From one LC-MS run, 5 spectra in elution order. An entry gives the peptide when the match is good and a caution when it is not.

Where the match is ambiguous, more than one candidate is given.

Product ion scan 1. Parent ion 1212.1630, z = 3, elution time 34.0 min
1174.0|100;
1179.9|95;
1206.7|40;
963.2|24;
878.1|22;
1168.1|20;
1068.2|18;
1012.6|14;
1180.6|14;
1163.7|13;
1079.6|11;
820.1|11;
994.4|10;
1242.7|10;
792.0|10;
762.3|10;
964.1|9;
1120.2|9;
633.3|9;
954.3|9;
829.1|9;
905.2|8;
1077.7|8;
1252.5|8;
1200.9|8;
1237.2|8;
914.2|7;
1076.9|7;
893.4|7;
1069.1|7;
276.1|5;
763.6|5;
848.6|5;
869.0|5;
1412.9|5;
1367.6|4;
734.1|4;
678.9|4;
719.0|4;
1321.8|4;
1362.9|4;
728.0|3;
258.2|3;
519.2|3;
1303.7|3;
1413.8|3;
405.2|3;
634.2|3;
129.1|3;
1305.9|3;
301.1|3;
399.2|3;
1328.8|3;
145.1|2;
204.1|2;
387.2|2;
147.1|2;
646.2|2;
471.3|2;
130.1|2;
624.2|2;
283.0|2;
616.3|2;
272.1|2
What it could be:
* SGSS[Phospho]PKWTHDKYQGDGIVEDDEETMENNEEK	80%
* SGS[Phospho]SPKWTHDKYQGDGIVEDDEETMENNEEK	15%
These differ only in where the modification sits.
Protein: Bcl-2-associated transcription factor 1 (Bclaf1, Q8K019); Protein positions: 880-910
Fragment assignments, assuming the first: 129.1 is y(1)-H2O | 145.1 is b(2) | 147.1 is y(1) | 204.1 is a(3) | 258.2 is y(2)-H2O | 276.1 is y(2) | 301.1 is b(4)-H3PO4 | 387.2 is y(3)-H2O | 399.2 is b(4) | 405.2 is y(3) | 519.2 is y(4) | 624.2 is b(6) | 633.3 is y(5) | 634.2 is y(5) iso1 | 646.2 is b(11)^2 | 678.9 is b(12)-H3PO4^2 | 728.0 is b(12)^2 | 762.3 is y(6) | 792.0 is b(13)^2 | 829.1 is b(15)-H3PO4^2 | 869.0 is b(15)-H2O^2 | 878.1 is b(15)^2 | 914.2 is b(17)-H3PO4^2 | 954.3 is b(17)-H2O^2 or b(17)-NH3^2 | 963.2 is b(17)^2 | 994.4 is y(8) | 1012.6 is b(18)^2 | 1068.2 is b(19)-H2O^2 | 1076.9 is b(19)^2 | 1079.6 is y(27)^3 | 1163.7 is b(30)^3 or y(20)-H2O^2 | 1179.9 is prec-H3PO4^3 | 1252.5 is y(10) | 1367.6 is y(11)

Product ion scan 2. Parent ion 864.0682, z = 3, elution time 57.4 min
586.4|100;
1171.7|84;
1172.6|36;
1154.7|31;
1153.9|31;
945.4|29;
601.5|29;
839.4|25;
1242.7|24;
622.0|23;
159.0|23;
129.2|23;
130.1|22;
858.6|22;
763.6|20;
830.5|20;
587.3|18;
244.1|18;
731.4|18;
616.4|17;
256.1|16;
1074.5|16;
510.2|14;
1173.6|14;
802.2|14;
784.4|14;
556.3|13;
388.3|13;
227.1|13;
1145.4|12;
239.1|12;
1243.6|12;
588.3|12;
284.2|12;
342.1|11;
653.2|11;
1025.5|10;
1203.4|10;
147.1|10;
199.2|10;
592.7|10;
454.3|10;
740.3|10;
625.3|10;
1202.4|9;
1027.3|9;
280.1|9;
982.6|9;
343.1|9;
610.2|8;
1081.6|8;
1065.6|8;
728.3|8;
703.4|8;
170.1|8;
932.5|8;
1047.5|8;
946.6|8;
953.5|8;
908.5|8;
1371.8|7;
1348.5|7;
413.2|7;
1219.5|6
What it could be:
* WPPEDDVC[Trioxidation]KTEAPEDVDLDLKK	85%
* anything else	15%
Mass error: +1.4 ppm; Share of listed intensity explained: 55%; Protein: LIM domain and actin-binding protein 1 (Lima1, Q9ERG0); Protein positions: 554-575
Fragment assignments: 147.1 is y(1) | 159.0 is imm W | 284.2 is b(2) | 388.3 is y(3) | 510.2 is b(4) | 586.4 is y(10)^2 | 610.2 is b(10)^2 | 616.4 is y(5) | 622.0 is y(11)^2 | 625.3 is b(5) | 731.4 is y(6) | 740.3 is b(6) | 802.2 is y(21)^3 | 830.5 is y(7) | 839.4 is b(7) | 945.4 is y(8) | 946.6 is y(8) iso1 | 1074.5 is y(9) | 1153.9 is y(20)^2 | 1171.7 is y(10) | 1172.6 is y(10) iso1 | 1202.4 is b(10)-NH3 or y(21)^2 | 1219.5 is b(10) | 1242.7 is y(11) | 1243.6 is y(11) iso1 | 1348.5 is b(11) | 1371.8 is y(12)

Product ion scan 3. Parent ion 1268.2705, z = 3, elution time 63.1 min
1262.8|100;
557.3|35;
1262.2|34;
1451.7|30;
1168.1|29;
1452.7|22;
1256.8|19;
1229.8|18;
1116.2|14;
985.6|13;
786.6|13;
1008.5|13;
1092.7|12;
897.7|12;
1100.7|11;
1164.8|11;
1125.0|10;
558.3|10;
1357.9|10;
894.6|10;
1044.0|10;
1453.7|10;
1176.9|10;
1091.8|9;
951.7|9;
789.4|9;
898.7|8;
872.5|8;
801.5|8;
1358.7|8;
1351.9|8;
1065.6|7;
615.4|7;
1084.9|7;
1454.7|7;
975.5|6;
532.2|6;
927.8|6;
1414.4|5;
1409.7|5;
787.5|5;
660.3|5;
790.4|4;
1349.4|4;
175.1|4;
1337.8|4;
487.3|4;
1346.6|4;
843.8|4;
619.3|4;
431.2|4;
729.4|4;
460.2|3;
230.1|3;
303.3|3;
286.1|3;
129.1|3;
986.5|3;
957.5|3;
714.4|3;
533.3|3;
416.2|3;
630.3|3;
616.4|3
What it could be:
* DADETKEWIEEKNQALNTDNYGHDLASVQALQR picked at isotope +1	65%
* DADETKEWIEEKNQALN[Deamidated]TDNYGHDLASVQALQR	15%
* anything else	20%
Fragment assignments, assuming the first: 175.1 is y(1) | 286.1 is y(2)-NH3 | 303.3 is y(2) | 416.2 is y(3) | 431.2 is b(4) | 487.3 is y(4) | 532.2 is b(5) | 533.3 is b(5) iso1 | 615.4 is y(5) | 616.4 is y(5) iso1 | 619.3 is y(11)^2 | 660.3 is b(6) | 714.4 is y(6) | 786.6 is y(14)^2 | 789.4 is b(7) | 790.4 is b(7) iso1 | 801.5 is y(7) | 843.8 is y(15)^2 | 872.5 is y(8) | 894.6 is y(16)^2 or b(15)^2 | 951.7 is y(17)^2 | 957.5 is b(8)-H2O | 975.5 is b(8) | 985.6 is y(9) | 986.5 is y(9) iso1 | 1044.0 is y(19)^2 | 1100.7 is y(10) | 1116.2 is b(19)^2 | 1125.0 is y(29)^3 | 1164.8 is y(21)^2 | 1229.8 is y(32)^3 | 1262.2 is prec-H2O^3 | 1346.6 is b(11) | 1351.9 is b(23)^2 | 1357.9 is y(24)^2 | 1414.4 is y(25)^2

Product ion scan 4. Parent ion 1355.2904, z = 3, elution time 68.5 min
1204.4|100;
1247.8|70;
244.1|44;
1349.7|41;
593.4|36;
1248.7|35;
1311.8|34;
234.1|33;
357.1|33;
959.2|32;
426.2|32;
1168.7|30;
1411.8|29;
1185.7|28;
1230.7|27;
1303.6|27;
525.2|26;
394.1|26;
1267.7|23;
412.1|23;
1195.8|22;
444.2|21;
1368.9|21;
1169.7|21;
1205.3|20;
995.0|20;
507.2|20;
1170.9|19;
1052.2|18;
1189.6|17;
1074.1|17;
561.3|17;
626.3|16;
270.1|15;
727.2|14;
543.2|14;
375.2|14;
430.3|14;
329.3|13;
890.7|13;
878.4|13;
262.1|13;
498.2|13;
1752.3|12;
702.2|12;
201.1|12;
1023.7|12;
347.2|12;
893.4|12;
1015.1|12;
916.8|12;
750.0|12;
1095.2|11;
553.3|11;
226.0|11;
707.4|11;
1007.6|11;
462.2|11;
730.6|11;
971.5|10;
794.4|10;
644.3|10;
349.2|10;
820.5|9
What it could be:
* SSSLSVTTDFSESLQSPYTESKEVN[Deamidated]GIHEESNPFDSK	30%
* SSSLSVTTDFSESLQSPYTESKEVNGIHEESNPFDSK picked at isotope +1	30%
* SSSLSVTTDFSESLQ[Deamidated]SPYTESKEVNGIHEESNPFDSK	10%
* anything else	30%
Fragment assignments, assuming the first: 234.1 is y(2) | 244.1 is b(3)-H2O | 262.1 is b(3) | 347.2 is a(4) | 349.2 is y(3) | 357.1 is b(4)-H2O | 375.2 is b(4) | 444.2 is b(5)-H2O | 462.2 is b(5) | 543.2 is b(6)-H2O | 561.3 is b(6) | 593.4 is y(5) | 644.3 is b(7)-H2O | 707.4 is y(6) | 794.4 is y(7) | 878.4 is b(9) | 959.2 is b(18)^2 | 1007.6 is b(10)-H2O | 1015.1 is y(18)-H2O^2 | 1074.1 is b(20)^2 | 1168.7 is y(31)^3 | 1189.6 is y(10) | 1195.8 is y(21)-H2O^2 or y(32)-H2O^3 | 1204.4 is y(21)^2 | 1230.7 is y(33)^3 | 1247.8 is y(22)^2 | 1311.8 is y(23)^2 | 1368.9 is y(24)^2 | 1752.3 is y(31)^2

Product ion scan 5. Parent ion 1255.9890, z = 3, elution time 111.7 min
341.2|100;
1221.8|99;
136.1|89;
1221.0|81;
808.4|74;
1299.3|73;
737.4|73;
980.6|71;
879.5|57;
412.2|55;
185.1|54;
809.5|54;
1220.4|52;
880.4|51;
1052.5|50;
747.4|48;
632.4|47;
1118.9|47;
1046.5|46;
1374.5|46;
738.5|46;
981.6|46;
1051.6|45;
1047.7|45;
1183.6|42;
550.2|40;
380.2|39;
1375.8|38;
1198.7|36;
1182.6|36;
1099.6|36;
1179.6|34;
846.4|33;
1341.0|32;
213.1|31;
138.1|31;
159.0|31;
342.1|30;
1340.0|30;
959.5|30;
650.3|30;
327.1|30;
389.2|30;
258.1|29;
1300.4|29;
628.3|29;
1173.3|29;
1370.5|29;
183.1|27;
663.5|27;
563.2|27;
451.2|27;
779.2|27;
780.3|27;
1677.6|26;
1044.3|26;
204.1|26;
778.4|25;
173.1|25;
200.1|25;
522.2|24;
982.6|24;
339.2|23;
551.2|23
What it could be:
* LVQAPLDADGDNVLQEKEQITISQLSLVDLAGSER picked at isotope +1	50%
* LVQAPLDADGDNVLQEKEQITISQ[Deamidated]LSLVDLAGSER	20%
* LVQAPLDADGDNVLQEKEQ[Deamidated]ITISQLSLVDLAGSER	10%
* LVQAPLDADGDNVLQ[Deamidated]EKEQITISQLSLVDLAGSER	10%
* anything else	10%
Protein: Kinesin-like protein KIF23 (Kif23, E9Q5G3); Protein positions: 309-343
Fragment assignments, assuming the first: 185.1 is a(2) | 213.1 is b(2) | 341.2 is b(3) | 412.2 is b(4) | 632.4 is y(6) | 737.4 is b(7) | 747.4 is y(7) | 808.4 is b(8) | 846.4 is y(8) | 959.5 is y(9) | 1044.3 is y(19)^2 | 1046.5 is y(10) | 1118.9 is y(31)^3 | 1677.6 is y(31)^2

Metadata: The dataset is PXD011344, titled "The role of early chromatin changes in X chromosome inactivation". The sample originates from Mus musculus. Conditions of this sample: strain: TX1072 female embryonic stem cell line or derived clone; material: embryonic stem cell nuclear extract; extract: anti-FLAG immunoprecipitation, on-bead digest. Enzymatic digestion was performed using trypsin. Mass spectrometer: Orbitrap Fusion. Fragmentation method: HCD. MS2 resolution: low (0.5 m/z tolerance).